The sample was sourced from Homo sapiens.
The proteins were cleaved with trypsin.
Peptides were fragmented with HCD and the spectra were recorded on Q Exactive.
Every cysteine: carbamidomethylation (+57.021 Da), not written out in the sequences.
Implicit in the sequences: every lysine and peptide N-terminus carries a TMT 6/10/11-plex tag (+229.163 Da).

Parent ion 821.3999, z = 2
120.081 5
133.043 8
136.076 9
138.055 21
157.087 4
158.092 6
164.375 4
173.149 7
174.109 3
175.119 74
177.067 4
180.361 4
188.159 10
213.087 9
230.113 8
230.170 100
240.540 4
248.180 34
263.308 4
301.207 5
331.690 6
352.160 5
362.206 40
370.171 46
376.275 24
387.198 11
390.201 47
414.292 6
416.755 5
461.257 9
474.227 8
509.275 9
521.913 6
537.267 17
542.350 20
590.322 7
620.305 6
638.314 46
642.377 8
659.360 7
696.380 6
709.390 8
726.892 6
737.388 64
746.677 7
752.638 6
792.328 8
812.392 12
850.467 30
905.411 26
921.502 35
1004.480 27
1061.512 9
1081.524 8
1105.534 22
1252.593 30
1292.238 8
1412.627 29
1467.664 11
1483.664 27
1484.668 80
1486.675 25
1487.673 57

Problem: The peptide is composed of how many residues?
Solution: Peptide length = 12 residues.

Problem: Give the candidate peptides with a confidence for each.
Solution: {"CFTVLACSSPDR": "99%"}

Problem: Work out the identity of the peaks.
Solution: 120.081 (Imm-F); 133.043 (Imm-C(cam)); 158.092 (y(1)-NH3+); 175.119 (y(1)+); 213.087 (internal-PD); 230.170 (cleaved tag); 362.206 (a(1)+); 370.171 (y(3)-NH3+); 387.198 (y(3)+); 390.201 (b(1)+); 474.227 (y(4)+); 509.275 (a(2)+); 537.267 (b(2)+); 620.305 (b(3)-H2O+); 638.314 (b(3)+); 709.390 (a(4)+); 737.388 (b(4)+); 792.328 (y(7)+); 812.392 (precursor-H2O++); 850.467 (b(5)+); 905.411 (y(8)+); 921.502 (b(6)+); 1004.480 (y(9)+); 1081.524 (b(7)+); 1105.534 (y(10)+); 1252.593 (y(11)+); 1467.664 (b(11)+)

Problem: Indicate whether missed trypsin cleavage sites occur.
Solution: No missed sites.

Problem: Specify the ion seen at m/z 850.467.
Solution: Peak at m/z 850.467, assigned b(5)+: the first 5 residues (CFTVL), charge 1+.

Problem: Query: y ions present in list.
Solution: y1, y3, y4, y7, y8, y9, y10 and y11.